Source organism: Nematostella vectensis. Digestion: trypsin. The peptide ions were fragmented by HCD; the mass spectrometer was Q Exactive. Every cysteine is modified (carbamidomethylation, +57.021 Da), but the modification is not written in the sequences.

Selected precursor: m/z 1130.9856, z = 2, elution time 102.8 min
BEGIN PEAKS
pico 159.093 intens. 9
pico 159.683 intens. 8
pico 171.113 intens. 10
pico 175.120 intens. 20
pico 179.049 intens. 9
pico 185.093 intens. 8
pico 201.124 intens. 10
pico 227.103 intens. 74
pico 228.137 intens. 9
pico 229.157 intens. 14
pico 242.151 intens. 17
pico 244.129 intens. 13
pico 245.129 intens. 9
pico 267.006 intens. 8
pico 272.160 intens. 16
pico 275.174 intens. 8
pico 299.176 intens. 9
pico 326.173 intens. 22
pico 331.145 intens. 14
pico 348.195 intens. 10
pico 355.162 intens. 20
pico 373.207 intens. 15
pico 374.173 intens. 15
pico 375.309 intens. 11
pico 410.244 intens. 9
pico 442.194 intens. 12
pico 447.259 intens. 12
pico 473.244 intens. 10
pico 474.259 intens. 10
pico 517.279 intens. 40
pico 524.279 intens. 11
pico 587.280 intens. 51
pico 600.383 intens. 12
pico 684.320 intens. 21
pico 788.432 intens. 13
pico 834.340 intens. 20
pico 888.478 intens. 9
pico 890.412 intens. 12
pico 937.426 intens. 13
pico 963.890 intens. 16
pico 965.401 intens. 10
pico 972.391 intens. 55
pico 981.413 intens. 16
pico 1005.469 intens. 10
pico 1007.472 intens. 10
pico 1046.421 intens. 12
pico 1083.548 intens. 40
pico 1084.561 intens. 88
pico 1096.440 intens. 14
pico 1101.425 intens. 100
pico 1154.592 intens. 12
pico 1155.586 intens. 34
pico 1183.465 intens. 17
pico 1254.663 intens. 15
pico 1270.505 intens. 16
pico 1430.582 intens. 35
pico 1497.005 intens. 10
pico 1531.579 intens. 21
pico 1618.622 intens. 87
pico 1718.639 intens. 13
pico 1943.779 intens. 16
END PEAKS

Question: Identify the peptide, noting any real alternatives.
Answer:
- GIFPEVSTCSSDFSCPEGER	0.99

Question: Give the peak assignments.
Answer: {"y1": 175.120, "y5": 587.280, "y7": 834.340, "y8": 981.413, "y9": 1096.440, "y10": 1183.465, "y11": 1270.505, "y13": 1531.579, "y14": 1618.622, "y17": 1943.779, "y17++": 972.391, "b2": 171.113, "PEV internal": 326.173, "FPE internal": 374.173, "FPEV internal": 473.244}

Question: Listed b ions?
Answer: b2.

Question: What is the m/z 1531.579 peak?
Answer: The annotation at m/z 1531.579 is y13, which stands for the last 13 residues (TCSSDFSCPEGER), charge 1+.

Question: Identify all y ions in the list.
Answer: y1, y5, y7, y8, y9, y10, y11, y13, y14 and y17.

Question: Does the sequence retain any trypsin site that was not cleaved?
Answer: None present.